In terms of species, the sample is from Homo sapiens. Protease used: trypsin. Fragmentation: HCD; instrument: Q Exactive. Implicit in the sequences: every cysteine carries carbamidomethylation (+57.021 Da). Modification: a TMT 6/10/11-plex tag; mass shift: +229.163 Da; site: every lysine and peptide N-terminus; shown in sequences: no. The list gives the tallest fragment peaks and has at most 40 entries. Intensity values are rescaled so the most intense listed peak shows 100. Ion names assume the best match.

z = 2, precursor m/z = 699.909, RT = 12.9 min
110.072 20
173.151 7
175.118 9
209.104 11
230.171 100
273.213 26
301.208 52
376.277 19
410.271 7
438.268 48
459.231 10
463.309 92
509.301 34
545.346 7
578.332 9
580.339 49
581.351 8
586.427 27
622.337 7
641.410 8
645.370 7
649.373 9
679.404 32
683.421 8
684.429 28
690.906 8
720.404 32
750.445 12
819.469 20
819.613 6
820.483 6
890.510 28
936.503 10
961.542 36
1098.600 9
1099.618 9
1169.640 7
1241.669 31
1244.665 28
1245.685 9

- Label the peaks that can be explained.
  immonium H at 110.072; int. HA at 209.104; intact tag at 230.171; a1 at 273.213; b1 at 301.208; y1 at 376.277; a2 at 410.271; b2 at 438.268; y2 at 463.309; b3 at 509.301; y3 at 578.332; b4 at 580.339; y4 at 649.373; b5 at 679.404; precursor-H2O++ at 690.906; y5 at 720.404; b6 at 750.445; y6 at 819.469; y7 at 890.510; b8 at 936.503; y8 at 961.542; y9 at 1098.600

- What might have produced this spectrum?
  AHAAVAADSK
ID confidence: confident, 99%
Competing matches: n/a

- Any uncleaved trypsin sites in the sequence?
  Zero.

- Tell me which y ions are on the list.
  y1, y2, y3, y4, y5, y6, y7, y8 and y9.